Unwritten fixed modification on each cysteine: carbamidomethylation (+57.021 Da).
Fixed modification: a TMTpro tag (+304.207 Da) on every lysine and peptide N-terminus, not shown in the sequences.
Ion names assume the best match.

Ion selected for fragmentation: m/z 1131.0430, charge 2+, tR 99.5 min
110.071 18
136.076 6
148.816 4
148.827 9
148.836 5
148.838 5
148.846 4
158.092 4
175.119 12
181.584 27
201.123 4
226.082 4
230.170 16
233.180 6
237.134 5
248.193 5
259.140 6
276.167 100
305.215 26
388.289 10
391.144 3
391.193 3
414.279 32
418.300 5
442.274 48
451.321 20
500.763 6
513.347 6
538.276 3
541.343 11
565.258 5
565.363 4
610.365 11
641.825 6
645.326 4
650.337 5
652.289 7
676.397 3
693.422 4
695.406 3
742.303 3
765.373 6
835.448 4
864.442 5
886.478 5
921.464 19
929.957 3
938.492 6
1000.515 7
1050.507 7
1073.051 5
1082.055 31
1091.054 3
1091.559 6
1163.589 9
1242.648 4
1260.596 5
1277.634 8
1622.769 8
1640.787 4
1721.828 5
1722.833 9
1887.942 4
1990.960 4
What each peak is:
  110.07 Imm-H
  158.09 y1-NH3
  175.12 y1
  201.12 internal IS
  259.14 y2-NH3
  276.17 y2
  305.22 whole tag
  391.14 internal SSDT
  391.19 y3
  414.28 a1
  442.27 b1
  513.35 a2
  541.34 b2
  565.26 y5
  610.37 b3-H3PO4
  650.34 b9-H3PO4++
  652.29 y6
  765.37 y7
  864.44 y8
  886.48 b5-H3PO4
  921.46 y9
  1000.52 b6-H3PO4
  1050.51 y10
  1082.06 parent-H3PO4++
  1163.59 y11
  1242.65 b8-H3PO4
  1260.60 y12-NH3
  1277.63 y12
  1622.77 y15-H3PO4
  1721.83 y16-H3PO4
  1722.83 y16-H3PO4 isotope
  1887.94 b15-H3PO4
Peptide call: HVS[+79.9663]FENLEGVISSSDTR
ID confidence: 0.99
Modifications: phosphorylation on S3; Elemental formula: C87[13C]7H151N24[15N]2O36P; Calculated mass: 2260.0697 Da; Cleavages seen: 13 of 16; Species: Plasmodium falciparum

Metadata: Sample source (organism): Plasmodium falciparum 3D7. The digest was prepared with trypsin. Acquired on Orbitrap Eclipse with HCD.